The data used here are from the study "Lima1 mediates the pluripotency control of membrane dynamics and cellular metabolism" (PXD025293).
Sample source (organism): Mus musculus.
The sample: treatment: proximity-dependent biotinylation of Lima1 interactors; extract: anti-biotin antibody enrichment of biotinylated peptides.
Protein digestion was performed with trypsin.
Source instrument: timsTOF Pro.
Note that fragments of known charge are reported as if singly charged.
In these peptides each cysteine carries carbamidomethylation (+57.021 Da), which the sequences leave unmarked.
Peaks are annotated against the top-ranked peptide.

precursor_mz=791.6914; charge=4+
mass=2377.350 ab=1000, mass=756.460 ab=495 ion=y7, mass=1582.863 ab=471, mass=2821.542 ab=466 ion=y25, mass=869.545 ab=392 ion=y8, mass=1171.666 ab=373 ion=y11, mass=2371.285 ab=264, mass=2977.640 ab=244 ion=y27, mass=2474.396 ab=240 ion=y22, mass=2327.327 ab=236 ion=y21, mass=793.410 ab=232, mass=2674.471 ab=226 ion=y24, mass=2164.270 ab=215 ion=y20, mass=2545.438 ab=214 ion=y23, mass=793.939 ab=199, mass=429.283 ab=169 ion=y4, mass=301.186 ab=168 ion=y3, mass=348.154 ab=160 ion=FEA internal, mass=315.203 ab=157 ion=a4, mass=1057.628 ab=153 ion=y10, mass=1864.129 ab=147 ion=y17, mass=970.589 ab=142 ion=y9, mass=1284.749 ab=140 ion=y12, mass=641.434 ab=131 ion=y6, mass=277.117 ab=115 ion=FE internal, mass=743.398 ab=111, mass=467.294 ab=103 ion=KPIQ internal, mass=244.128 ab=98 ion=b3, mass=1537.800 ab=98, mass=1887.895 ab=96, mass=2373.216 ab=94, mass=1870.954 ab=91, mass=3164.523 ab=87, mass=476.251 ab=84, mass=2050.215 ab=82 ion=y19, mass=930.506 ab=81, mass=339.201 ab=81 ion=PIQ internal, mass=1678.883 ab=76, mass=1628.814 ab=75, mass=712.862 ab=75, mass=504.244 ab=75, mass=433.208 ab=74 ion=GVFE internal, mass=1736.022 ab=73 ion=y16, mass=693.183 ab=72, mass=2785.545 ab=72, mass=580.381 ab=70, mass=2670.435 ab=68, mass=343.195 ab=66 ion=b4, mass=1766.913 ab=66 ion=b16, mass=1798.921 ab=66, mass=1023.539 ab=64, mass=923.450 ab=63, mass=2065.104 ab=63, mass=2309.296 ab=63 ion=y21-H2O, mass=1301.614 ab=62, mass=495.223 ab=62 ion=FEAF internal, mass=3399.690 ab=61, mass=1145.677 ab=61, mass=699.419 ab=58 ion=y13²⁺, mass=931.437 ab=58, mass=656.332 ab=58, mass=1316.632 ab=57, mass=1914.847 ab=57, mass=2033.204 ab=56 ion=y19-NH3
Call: SVGVFEAFYNSVKPIQIINSTIDVLKPGK (99%)
Mods: none | Chemical formula: C147H235N35O42 | Theoretical neutral mass: 3162.7329 Da | Precursor error: +1.1 ppm | Source protein: Vacuolar protein sorting-associated protein 26C (Vps26c, O35075) | Protein's organism: Mus musculus | Measured neutral mass: 3162.736 Da | Order taken from the database: S1-V2, S11-V12, P14-Q16, V24-L25, P27-K29